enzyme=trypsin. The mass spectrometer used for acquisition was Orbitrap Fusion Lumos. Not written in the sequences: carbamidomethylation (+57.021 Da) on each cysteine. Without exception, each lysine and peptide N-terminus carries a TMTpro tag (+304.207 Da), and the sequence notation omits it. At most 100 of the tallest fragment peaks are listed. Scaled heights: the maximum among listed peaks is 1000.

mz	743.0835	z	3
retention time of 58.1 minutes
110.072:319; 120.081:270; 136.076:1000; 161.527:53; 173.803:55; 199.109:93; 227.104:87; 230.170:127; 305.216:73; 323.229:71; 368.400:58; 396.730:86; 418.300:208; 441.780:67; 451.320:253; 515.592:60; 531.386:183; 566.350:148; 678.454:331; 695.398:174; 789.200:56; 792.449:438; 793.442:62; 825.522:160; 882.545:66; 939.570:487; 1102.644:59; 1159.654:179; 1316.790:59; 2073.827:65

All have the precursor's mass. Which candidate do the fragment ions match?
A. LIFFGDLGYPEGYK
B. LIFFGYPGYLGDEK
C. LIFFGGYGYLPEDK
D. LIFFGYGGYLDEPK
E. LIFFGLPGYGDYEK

Answer: C

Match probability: 99%
Fragment matches: imm F = 120.081; imm Y = 136.076; int. PE-CO = 199.109; int. PE = 227.104; intact tag = 305.216; y4++ = 396.730; b1 = 418.300; y1 = 451.320; b2 = 531.386; y2 = 566.350; b3 = 678.454; y3 = 695.398; y4 = 792.449; b4 = 825.522; b5 = 882.545; b6 = 939.570; b7 = 1102.644; b8 = 1159.654